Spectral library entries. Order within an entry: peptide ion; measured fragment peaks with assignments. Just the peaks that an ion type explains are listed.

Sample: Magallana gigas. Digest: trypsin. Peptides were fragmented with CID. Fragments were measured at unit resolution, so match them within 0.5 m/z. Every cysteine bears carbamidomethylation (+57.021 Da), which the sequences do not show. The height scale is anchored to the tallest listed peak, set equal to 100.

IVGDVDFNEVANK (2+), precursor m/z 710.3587
261.25 5 y2
332.31 13 y3
385.31 15 b4
431.34 12 y4
456.38 8 a5
484.36 15 b5
560.40 6 y5
599.39 9 b6
604.51 14 y11²⁺
653.96 35 y12²⁺
674.46 22 y6
675.44 9 y6 isotope
701.17 96 precursor-H2O²⁺
746.39 6 b7
821.45 21 y7
822.52 8 y7 isotope
936.44 68 y8
937.48 31 y8 isotope
972.52 5 b9-NH3
989.50 9 b9
990.62 6 b9 isotope
1035.54 25 y9
1036.50 9 y9 isotope
1088.59 12 b10
1089.50 7 b10 isotope
1150.54 8 y10
1159.63 6 b11
1207.59 100 y11
1208.60 57 y11 isotope
1273.63 5 b12
Posterior probability: 0.99

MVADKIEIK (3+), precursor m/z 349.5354
203.11 15 a2
231.18 11 b2
260.27 5 y2
315.85 3 y5²⁺
389.37 9 y3
394.39 4 b7²⁺
408.90 100 y7²⁺
458.47 55 y8²⁺
Posterior probability: 0.99

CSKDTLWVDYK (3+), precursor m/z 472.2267
310.31 57 y2
353.40 49 b6²⁺
355.91 72 y5²⁺
425.29 20 y3
446.18 49 b7²⁺
463.16 72 y7²⁺
495.71 10 b8²⁺
524.34 51 y4
525.29 17 y4 isotope
553.40 100 b9²⁺
705.36 53 b6
706.38 17 b6 isotope
710.39 86 y5
711.40 33 y5 isotope
Posterior probability: 0.99